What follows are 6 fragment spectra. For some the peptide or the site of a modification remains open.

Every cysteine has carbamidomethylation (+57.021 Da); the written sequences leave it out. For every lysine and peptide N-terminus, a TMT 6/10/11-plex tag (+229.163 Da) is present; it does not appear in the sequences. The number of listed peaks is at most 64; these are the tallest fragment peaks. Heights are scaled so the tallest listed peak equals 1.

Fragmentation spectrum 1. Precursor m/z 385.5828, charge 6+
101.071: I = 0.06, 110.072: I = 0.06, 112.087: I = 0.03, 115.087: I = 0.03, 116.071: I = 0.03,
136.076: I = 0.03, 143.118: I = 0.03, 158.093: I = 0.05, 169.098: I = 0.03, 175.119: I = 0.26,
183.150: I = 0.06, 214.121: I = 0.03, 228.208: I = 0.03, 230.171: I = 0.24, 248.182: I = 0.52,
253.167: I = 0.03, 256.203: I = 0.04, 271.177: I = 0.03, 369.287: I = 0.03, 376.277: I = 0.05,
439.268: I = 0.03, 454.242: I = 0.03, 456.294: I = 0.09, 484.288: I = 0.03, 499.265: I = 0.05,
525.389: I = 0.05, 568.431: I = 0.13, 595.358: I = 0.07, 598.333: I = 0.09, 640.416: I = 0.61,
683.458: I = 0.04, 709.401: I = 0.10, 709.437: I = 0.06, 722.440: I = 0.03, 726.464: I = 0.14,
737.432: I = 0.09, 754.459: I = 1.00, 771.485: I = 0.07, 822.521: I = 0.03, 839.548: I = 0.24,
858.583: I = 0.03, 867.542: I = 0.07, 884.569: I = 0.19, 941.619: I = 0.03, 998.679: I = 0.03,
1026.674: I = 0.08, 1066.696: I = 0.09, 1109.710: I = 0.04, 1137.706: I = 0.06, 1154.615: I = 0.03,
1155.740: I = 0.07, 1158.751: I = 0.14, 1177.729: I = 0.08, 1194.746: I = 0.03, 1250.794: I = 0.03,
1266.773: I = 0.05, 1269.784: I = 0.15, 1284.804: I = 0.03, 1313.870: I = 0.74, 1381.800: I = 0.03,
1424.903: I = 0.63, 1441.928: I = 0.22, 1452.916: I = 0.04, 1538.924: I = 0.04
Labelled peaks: no assignments
Proposed peptide: unknown
Precursor neutral mass: 2307.453 Da

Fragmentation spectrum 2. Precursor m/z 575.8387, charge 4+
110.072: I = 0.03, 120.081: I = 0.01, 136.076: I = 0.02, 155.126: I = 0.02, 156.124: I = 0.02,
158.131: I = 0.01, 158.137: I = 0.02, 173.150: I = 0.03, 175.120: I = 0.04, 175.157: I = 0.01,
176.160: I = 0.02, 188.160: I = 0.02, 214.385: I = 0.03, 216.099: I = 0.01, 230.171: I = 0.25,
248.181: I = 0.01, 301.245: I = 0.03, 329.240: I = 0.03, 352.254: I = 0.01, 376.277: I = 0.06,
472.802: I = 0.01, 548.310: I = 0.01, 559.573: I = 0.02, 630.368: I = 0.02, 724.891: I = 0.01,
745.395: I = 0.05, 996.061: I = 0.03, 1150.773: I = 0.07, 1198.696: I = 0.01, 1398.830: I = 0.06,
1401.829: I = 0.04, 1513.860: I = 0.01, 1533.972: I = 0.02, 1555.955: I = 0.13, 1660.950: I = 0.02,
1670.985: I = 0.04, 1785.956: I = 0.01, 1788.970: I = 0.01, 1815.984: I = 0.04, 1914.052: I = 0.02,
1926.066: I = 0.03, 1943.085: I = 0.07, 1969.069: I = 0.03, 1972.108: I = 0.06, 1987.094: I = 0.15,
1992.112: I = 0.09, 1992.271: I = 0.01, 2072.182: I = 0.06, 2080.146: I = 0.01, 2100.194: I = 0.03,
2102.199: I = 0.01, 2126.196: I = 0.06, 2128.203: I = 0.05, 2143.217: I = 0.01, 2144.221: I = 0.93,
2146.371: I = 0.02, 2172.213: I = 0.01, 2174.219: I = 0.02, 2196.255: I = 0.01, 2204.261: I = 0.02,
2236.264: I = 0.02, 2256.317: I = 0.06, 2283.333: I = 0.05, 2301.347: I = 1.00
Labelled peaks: no assignments
Proposed peptide: unidentified
Precursor neutral mass: 2299.326 Da

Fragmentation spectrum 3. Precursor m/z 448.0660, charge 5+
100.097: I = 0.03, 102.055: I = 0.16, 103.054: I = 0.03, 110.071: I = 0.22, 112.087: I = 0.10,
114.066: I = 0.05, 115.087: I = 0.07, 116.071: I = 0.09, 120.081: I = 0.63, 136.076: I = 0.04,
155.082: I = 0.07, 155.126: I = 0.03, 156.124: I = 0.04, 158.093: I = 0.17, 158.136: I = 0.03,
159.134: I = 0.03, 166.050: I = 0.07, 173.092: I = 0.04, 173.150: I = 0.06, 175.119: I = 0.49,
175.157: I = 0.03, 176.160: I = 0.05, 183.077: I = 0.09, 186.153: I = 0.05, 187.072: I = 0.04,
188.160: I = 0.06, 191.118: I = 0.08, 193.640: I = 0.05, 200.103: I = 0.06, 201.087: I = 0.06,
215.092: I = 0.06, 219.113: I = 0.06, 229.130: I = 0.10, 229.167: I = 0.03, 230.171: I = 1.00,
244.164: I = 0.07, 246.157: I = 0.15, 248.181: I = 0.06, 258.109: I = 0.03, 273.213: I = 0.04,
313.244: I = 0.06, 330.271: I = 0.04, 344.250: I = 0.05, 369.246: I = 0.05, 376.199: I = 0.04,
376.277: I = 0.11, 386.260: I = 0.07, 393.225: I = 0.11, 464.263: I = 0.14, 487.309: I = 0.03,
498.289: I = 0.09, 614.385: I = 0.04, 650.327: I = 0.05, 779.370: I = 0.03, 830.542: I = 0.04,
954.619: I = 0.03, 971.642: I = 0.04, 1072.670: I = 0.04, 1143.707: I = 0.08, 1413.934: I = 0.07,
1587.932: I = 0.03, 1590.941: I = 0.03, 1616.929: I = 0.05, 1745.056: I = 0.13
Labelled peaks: no assignments
Proposed peptide: no reliable match
Precursor neutral mass: 2235.294 Da

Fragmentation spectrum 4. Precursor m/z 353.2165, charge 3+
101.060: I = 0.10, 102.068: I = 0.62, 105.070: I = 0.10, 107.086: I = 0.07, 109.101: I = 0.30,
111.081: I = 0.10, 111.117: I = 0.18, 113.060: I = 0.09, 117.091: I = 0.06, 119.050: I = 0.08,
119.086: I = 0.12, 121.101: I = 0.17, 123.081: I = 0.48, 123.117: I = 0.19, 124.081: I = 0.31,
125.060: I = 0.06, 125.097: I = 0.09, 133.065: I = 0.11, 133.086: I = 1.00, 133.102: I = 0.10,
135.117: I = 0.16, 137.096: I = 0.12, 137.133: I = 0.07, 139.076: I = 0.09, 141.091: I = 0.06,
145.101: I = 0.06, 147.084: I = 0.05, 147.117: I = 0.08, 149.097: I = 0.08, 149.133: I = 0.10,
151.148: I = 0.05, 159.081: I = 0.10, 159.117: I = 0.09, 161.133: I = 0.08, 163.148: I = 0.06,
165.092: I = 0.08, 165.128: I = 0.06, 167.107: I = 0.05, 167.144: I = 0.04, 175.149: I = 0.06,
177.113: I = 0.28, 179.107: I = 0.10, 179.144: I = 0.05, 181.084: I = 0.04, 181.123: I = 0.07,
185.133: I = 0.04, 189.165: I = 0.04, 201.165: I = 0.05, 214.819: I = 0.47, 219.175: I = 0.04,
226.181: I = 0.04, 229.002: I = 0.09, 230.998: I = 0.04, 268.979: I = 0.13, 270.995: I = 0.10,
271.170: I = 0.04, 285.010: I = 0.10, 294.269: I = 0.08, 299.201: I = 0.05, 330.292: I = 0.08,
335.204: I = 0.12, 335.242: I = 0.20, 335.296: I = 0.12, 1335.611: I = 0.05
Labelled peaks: no assignments
Proposed peptide: unknown
Precursor neutral mass: 1056.628 Da

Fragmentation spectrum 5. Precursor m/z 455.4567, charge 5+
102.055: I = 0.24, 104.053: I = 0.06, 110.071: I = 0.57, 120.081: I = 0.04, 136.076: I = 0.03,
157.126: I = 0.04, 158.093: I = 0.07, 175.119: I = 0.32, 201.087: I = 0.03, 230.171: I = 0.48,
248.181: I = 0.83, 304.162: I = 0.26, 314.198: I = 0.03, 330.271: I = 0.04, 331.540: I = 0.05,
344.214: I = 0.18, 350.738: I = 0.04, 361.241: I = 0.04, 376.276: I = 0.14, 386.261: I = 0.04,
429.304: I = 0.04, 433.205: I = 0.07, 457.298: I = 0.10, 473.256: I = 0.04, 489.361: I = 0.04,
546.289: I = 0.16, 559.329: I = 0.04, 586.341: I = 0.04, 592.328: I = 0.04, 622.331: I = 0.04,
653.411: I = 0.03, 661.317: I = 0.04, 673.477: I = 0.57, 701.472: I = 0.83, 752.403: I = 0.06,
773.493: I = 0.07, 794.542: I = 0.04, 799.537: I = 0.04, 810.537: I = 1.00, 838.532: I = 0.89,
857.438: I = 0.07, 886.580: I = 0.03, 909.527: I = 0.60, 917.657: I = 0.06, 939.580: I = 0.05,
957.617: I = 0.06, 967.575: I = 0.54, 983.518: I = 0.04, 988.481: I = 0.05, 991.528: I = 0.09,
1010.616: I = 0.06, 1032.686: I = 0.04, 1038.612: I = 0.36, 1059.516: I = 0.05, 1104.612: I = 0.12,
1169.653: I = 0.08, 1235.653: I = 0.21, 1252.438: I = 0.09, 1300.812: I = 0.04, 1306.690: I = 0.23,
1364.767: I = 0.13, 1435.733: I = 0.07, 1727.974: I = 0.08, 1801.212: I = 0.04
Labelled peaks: no assignments
Proposed peptide: unknown
Precursor neutral mass: 2272.247 Da

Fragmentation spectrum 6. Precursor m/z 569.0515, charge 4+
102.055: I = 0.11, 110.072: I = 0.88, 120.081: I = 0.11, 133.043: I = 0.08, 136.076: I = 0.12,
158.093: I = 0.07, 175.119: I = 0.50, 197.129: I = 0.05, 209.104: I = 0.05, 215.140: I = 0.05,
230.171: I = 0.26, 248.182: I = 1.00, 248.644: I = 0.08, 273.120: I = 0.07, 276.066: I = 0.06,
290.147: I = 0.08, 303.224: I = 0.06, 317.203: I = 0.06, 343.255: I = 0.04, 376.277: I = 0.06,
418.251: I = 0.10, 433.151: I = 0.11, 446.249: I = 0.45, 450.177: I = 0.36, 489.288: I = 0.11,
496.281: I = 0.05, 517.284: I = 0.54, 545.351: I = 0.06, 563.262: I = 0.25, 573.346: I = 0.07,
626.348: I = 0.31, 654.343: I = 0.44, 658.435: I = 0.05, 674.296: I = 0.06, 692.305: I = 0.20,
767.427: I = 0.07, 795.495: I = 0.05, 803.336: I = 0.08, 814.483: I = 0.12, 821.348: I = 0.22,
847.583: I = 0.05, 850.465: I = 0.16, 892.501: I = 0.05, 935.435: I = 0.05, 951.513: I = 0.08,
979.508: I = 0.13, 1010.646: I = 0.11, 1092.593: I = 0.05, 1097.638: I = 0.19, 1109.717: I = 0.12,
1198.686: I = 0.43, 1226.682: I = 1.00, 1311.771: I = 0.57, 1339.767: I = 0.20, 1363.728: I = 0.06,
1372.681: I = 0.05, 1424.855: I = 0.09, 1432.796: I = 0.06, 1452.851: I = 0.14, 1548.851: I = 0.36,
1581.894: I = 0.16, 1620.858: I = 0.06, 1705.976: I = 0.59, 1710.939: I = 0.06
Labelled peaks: no assignments
Proposed peptide: none found
Precursor neutral mass: 2272.177 Da

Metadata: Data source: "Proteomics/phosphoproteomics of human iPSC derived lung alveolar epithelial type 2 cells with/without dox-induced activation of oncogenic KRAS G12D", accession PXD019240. Species sampled: Homo sapiens. Digest: trypsin. These spectra were measured on Q Exactive HF-X. Charge deconvolution was applied to those fragments whose charge was readable.